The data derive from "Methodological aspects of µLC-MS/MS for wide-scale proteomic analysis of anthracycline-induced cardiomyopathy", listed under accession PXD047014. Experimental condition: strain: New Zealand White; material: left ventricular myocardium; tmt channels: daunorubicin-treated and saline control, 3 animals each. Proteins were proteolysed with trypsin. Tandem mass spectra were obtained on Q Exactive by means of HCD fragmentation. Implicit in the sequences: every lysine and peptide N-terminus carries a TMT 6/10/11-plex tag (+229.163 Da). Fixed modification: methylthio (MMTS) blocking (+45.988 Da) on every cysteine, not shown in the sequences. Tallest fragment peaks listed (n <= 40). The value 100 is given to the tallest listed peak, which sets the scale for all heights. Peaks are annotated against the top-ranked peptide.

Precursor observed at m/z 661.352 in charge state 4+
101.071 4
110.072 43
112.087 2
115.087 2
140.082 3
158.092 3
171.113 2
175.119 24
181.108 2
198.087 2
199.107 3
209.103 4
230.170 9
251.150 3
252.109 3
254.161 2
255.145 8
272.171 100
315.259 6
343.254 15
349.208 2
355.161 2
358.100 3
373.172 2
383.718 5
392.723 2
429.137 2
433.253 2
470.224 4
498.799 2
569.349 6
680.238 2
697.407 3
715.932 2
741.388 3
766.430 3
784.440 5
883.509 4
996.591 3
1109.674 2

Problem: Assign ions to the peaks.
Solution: 101.071 [immonium Q] | 110.072 [immonium H] | 112.087 [immonium R-NH3] | 158.092 [y1-NH3] | 171.113 [internal PT-CO] | 175.119 [y1] | 181.108 [internal HA-CO] | 199.107 [internal PT] | 209.103 [internal HA] | 230.170 [cleaved tag] | 251.150 [internal LH] | 252.109 [internal HN] | 254.161 [y2-H2O] | 255.145 [y2-NH3] | 272.171 [y2] | 315.259 [a1] | 343.254 [b1] | 355.161 [internal PEQ] | 358.100 [internal HAC] | 373.172 [internal TGVD] | 429.137 [internal HACA] | 470.224 [internal PTGVD] | 569.349 [b3] | 697.407 [b4] | 715.932 [b11(2+)] | 741.388 [y7] | 766.430 [b5-H2O] | 784.440 [b5] | 883.509 [b6] | 996.591 [b7] | 1109.674 [b8]

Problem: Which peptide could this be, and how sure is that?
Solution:
1) IPEQSVLLLHACAHNPTGVDPR (confidence 99%)

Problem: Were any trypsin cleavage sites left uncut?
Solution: Missed cleavages: none.